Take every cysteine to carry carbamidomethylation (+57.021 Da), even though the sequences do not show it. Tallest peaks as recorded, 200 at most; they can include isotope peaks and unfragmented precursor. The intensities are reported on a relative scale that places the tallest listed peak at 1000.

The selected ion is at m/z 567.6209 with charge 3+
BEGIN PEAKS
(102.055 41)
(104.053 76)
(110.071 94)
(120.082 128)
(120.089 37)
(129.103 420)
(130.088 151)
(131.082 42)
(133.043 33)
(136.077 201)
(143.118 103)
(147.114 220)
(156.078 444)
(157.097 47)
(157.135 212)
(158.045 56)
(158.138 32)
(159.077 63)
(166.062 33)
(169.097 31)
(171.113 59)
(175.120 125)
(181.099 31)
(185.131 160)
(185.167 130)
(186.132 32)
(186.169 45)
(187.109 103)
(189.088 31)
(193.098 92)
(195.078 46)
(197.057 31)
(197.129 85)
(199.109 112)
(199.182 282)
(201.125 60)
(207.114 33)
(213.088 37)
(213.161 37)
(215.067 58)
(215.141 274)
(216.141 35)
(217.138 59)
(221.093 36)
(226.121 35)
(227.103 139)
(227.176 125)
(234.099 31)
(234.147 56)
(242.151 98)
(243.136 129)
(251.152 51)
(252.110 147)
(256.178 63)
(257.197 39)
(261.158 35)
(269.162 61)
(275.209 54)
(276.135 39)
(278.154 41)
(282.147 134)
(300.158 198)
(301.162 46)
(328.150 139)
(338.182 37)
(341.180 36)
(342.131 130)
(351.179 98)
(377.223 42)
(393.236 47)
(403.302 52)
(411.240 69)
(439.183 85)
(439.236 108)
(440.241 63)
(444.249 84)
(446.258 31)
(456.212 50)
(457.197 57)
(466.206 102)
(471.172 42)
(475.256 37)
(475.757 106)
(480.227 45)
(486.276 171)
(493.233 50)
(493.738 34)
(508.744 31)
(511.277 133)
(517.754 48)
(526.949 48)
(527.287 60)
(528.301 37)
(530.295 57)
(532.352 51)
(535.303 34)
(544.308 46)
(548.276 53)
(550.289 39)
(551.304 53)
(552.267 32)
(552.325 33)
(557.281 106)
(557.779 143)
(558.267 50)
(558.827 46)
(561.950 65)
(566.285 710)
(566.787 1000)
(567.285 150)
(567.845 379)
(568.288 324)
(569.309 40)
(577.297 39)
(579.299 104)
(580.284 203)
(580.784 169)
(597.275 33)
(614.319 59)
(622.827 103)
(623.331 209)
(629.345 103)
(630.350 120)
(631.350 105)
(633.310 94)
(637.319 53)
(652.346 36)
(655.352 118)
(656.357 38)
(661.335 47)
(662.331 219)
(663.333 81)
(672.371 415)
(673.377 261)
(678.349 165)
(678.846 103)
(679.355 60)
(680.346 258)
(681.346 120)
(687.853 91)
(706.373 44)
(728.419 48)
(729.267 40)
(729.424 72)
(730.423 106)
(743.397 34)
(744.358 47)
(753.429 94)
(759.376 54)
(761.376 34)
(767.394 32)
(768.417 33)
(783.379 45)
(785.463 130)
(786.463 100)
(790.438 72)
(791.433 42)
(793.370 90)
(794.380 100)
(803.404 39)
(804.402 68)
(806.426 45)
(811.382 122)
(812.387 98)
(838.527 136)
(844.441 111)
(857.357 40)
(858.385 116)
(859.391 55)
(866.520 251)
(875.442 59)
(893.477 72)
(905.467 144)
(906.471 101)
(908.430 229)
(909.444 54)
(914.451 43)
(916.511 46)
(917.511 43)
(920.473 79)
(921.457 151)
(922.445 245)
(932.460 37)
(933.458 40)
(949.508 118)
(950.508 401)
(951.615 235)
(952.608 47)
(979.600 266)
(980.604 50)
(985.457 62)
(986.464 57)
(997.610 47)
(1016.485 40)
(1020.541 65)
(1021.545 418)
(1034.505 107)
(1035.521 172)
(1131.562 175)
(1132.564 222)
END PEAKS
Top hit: [+27.9949]-EGLELPEDEEEKKK
Match probability: 40%
Alternatives: -
Measured neutral mass: 1699.841 Da
What each peak is:
immonium E 102.055
y1-H2O 129.103
y1-NH3 130.088
y1 147.114
b1 158.045
b2-H2O 197.057
b2 215.067
y2-H2O 257.197
y2 275.209
a3 300.158
a3+i 301.162
b3 328.150
y3 403.302
b4-H2O 439.183
b4 457.197
y8-H2O^2 508.744
y8^2 517.754
y4 532.352
b5-H2O 552.267
y9-H2O^2 557.281
y9-NH3^2 557.779
parent-NH3^3 561.950
y10-NH3^2 614.319
y10^2 622.827
y11-H2O^2 678.349
y11-H2O^2+i 678.846
y6 790.438
y7 905.467
y7+i 906.471
y8-H2O 1016.485
y8 1034.505
y9 1131.562
y9+i 1132.564

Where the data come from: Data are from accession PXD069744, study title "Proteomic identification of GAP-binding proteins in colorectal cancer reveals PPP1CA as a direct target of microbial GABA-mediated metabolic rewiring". The sample was obtained from Homo sapiens. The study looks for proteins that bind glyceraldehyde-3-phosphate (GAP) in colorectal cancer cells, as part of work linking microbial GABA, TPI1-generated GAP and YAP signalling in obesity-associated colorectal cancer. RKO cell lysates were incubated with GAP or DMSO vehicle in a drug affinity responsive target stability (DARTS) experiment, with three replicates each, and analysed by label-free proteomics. Recorded for this sample: strain: RKO; material: cell lysate; health: colorectal cancer; treatment: vehicle (DMSO). Protease used: trypsin. Instrument: Orbitrap Fusion Lumos, HCD.